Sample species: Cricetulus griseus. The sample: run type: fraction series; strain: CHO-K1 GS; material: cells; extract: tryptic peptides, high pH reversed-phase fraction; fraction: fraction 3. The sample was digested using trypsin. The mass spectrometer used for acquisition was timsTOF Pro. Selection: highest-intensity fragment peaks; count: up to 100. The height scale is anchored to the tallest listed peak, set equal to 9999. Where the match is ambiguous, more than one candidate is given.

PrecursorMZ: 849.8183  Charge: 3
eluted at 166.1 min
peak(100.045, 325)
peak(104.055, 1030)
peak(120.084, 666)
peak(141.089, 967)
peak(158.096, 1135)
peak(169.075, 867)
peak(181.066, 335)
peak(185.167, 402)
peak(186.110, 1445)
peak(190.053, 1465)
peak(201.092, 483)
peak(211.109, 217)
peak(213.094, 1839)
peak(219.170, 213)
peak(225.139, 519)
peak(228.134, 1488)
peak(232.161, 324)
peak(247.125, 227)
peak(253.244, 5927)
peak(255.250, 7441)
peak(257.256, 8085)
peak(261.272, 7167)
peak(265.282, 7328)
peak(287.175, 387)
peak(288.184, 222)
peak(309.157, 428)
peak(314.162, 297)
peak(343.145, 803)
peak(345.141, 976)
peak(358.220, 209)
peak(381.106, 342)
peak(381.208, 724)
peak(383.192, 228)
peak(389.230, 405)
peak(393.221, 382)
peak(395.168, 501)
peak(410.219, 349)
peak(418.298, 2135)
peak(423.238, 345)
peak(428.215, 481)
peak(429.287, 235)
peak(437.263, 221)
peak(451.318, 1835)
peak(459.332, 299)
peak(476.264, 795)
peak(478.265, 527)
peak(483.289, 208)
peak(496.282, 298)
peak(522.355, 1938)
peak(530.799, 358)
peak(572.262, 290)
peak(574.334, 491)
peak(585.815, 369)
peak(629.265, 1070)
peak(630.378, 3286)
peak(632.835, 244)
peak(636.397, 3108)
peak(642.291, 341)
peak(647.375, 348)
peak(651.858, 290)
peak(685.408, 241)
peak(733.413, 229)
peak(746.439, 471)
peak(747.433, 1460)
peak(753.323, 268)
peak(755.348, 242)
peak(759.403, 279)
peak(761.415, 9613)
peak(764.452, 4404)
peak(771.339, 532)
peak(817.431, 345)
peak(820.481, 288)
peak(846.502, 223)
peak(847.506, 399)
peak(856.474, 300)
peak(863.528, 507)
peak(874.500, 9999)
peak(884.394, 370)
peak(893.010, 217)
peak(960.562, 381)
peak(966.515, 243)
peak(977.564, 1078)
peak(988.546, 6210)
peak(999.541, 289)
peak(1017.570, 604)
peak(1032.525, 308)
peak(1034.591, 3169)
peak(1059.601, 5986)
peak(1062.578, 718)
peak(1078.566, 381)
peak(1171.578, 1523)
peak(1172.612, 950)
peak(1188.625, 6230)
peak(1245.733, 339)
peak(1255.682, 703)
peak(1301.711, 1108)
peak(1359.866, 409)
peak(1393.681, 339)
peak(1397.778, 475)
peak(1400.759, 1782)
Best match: (+304.21)-LPDMLNAEIVLGNVQNAK(+304.21) (confidence 99%)
Formula: C100[13C]14H193N25[15N]4O33S; Theoretical neutral mass: 2546.4387 Da; Error: -2.2 ppm; Intensity explained: 46%; Bonds covered: 15 of 17; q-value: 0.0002; Neutral mass: 2546.433 Da; Residues whose order the peaks leave open: P2-D3, A7-E8
Assigned peaks: {"imm. M": 104.06, "internal LN": 228.13, "b(1)": 418.30, "internal LNAE": 428.22, "y(1)": 451.32, "y(2)": 522.36, "y(8)++": 574.33, "b(3)": 630.38, "y(3)": 636.40, "internal PDMLNA": 642.29, "y(4)-NH3": 747.43, "b(4)": 761.42, "y(4)": 764.45, "y(5)-NH3": 846.50, "y(5)": 863.53, "b(5)": 874.50, "y(6)": 977.56, "b(6)": 988.55, "y(7)-NH3": 1017.57, "y(7)": 1034.59, "b(8)-NH3": 1171.58, "b(8)": 1188.63, "b(9)": 1301.71, "b(10)": 1400.76}